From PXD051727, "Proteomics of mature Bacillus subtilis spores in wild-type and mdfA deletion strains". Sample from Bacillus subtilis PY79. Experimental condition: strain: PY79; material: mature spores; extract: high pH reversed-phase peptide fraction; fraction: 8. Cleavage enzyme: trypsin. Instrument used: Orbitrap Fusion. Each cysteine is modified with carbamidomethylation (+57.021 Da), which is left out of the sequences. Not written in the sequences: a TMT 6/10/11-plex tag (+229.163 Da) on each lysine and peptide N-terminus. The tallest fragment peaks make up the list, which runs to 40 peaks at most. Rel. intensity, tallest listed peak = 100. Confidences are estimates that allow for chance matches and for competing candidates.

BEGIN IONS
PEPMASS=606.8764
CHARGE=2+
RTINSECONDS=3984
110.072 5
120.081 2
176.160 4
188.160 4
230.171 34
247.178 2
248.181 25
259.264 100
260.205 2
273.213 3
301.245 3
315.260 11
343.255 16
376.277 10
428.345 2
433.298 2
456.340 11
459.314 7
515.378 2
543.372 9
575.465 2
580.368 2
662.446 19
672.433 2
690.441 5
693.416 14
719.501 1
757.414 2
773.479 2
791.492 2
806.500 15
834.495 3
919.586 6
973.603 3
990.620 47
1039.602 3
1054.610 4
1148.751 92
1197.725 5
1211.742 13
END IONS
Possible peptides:
1) LLGAGFLHR [0.90]
Modified residues: only the fixed ones; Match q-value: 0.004; Species: Bacillus subtilis; Measured neutral mass: 1211.738 Da; Residues the ladder does not order: G3-R9
Peak annotations: whole tag at 230.171, b1 at 343.255, a1 at 315.260, b2 at 456.340, Imm-H at 110.072, Imm-F at 120.081, a2 at 428.345, y7 at 757.414